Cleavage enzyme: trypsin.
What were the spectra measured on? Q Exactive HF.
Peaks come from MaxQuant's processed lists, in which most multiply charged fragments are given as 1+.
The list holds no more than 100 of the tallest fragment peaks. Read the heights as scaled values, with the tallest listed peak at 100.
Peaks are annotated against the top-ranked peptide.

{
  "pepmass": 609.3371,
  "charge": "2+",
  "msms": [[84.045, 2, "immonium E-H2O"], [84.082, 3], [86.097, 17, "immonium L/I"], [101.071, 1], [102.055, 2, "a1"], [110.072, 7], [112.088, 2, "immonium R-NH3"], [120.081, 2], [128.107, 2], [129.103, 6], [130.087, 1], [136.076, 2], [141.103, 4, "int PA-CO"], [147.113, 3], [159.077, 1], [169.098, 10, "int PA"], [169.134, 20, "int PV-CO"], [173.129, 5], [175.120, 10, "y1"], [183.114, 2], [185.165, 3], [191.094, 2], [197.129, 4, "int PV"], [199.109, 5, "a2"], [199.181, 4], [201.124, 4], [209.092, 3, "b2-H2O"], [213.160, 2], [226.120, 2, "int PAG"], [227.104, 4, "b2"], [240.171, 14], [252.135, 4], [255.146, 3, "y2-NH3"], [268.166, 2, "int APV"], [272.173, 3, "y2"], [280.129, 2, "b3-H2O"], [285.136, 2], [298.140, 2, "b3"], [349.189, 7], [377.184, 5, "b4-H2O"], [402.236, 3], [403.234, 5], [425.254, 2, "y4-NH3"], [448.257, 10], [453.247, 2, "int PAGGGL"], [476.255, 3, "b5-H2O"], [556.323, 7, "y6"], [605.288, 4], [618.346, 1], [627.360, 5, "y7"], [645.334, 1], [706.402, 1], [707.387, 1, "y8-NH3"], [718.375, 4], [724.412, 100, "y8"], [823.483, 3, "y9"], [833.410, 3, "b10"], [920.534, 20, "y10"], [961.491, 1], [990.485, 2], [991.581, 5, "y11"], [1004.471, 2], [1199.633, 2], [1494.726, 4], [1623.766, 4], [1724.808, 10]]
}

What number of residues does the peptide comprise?
Residue count: 13.

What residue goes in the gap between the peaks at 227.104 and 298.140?
The match is alanine (A): gap 71.036, residue mass 71.037.

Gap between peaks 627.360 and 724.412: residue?
The difference is 97.052, which corresponds to proline (P), residue mass 97.053.

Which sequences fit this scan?
EPAPVPAGGGLPR
ID confidence: 0.99

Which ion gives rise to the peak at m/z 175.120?
m/z 175.120 corresponds to y1, i.e. the last residue (R), charge 1+.

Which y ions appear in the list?
y1, y2, y6, y7, y8, y9, y10 and y11.